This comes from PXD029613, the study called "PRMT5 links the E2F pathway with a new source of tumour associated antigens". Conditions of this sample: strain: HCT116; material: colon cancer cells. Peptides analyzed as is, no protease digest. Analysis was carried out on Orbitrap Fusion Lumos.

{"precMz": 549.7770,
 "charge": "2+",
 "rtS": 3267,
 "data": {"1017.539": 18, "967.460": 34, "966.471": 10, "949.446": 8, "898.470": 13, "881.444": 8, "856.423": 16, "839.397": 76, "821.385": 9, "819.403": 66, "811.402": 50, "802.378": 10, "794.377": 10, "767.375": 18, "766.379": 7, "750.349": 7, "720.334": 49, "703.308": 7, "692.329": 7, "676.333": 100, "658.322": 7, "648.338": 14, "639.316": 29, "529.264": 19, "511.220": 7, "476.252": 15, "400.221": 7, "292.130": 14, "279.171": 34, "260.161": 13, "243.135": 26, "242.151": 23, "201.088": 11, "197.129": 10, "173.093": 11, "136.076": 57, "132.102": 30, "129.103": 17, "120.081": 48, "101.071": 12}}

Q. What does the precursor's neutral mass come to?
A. The expression (m/z − 1.00728) × 2 evaluates to 1097.539 Da.

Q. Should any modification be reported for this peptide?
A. The answer is no.

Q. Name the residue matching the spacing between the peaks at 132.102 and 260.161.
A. The gap comes to 128.059. The residue that fits is glutamine (Q), residue mass 128.059.

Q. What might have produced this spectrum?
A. AEKAEFYQI (confident, 99%)

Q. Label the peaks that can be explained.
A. 101.071 -> imm. Q; 120.081 -> imm. F; 132.102 -> y1; 136.076 -> imm. Y; 173.093 -> a2; 201.088 -> b2; 242.151 -> y2-H2O; 243.135 -> y2-NH3; 260.161 -> y2; 292.130 -> int YQ; 400.221 -> b4; 476.252 -> int KAEF; 511.220 -> int AEFY; 529.264 -> b5; 648.338 -> a6; 658.322 -> b6-H2O; 676.333 -> b6; 811.402 -> a7; 821.385 -> b7-H2O; 839.397 -> b7; 881.444 -> y7-NH3; 898.470 -> y7; 949.446 -> b8-H2O; 967.460 -> b8

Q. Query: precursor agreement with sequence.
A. theoretical_mz=549.7769; error=+0.1 ppm.

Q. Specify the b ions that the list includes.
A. b2, b4, b5, b6, b7 and b8.

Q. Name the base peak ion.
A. Peak m/z 676.333 -> b6: the first 6 residues (AEKAEF), charge 1+.